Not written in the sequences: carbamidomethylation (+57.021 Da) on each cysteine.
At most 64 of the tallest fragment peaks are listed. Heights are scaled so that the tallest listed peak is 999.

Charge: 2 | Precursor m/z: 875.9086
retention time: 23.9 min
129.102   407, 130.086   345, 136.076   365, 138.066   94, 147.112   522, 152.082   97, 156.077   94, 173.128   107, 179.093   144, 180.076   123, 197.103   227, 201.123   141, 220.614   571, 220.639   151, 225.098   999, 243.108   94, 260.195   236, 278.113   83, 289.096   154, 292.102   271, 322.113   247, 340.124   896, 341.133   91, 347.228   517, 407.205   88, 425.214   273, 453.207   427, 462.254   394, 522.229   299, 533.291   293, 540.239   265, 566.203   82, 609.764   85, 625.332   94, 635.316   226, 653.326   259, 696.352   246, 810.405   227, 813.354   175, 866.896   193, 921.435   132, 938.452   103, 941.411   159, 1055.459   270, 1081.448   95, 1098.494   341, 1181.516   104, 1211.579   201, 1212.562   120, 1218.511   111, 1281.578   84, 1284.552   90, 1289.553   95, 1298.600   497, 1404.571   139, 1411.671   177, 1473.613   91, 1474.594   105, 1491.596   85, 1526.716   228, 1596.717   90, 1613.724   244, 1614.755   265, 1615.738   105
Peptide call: HSDISLCQNYADSLK (confident)
PTMs: only the fixed ones
Molecular formula: C73H115N21O27S
Theoretical neutral mass: 1749.7992 Da
Precursor mass error: +2.0 ppm
Backbone bonds with an ion: 14 of 14
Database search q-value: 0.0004
Protein's organism: Plasmodium falciparum
Marked peaks:
- 129.102: y1-18
- 130.086: y1-17
- 136.076: Y immonium
- 147.112: y1
- 173.128: internal IS-28
- 197.103: a2
- 201.123: internal IS
- 225.098: b2
- 243.108: internal QN
- 260.195: y2
- 278.113: internal NY
- 289.096: internal CQ
- 322.113: b3-18
- 340.124: b3
- 347.228: y3
- 425.214: a4
- 453.207: b4
- 462.254: y4
- 522.229: b5-18
- 533.291: y5
- 540.239: b5
- 566.203: internal CQNY
- 609.764: b10(2+)
- 625.332: a6
- 635.316: b6-18
- 653.326: b6
- 696.352: y6
- 810.405: y7
- 813.354: b7
- 866.896: p-18(2+)
- 921.435: y8-17
- 938.452: y8
- 941.411: b8
- 1055.459: b9
- 1081.448: y9-17
- 1098.494: y9
- 1211.579: y10
- 1218.511: b10
- 1281.578: y11-17
- 1289.553: b11
- 1298.600: y11
- 1404.571: b12
- 1411.671: y12
- 1473.613: b13-18
- 1474.594: b13-17
- 1491.596: b13
- 1526.716: y13
- 1596.717: y14-17
- 1613.724: y14

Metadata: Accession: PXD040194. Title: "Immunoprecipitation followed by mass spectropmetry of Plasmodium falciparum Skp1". Sample species: Plasmodium falciparum 3D7. Digest: trypsin. Tandem mass spectra were obtained on Q Exactive HF by means of HCD fragmentation.